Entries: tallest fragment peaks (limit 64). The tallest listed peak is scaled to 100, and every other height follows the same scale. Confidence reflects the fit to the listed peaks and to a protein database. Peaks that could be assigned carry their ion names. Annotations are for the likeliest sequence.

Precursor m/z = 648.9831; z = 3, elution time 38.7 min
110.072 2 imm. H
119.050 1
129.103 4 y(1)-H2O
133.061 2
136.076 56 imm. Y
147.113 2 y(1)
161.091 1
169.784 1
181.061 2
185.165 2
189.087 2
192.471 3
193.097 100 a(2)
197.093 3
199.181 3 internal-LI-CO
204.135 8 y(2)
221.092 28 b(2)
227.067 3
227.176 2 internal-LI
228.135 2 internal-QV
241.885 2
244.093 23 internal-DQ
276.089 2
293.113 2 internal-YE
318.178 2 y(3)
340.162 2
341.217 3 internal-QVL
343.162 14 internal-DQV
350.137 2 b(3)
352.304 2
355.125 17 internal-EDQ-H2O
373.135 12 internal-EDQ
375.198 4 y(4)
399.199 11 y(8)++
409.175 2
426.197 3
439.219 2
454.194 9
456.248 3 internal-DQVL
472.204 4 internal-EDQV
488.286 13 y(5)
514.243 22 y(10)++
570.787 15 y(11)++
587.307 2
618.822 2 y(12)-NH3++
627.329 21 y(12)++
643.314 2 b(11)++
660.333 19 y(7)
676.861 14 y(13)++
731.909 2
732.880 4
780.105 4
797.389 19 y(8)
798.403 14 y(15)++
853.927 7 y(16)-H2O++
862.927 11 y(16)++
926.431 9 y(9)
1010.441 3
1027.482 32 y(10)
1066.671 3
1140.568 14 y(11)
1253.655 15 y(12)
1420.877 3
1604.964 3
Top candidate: GYEDQVLITEHGDLGNGK
Est. probability: 99%
PTMs: none
Calculated monoisotopic mass: 1943.9225 Da
Precursor error: +2.6 ppm
Intensity explained: 89%
Bond coverage: 14 of 17
Precursor neutral mass: 1943.927 Da

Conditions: Organism: Homo sapiens. Fragmentation used: HCD.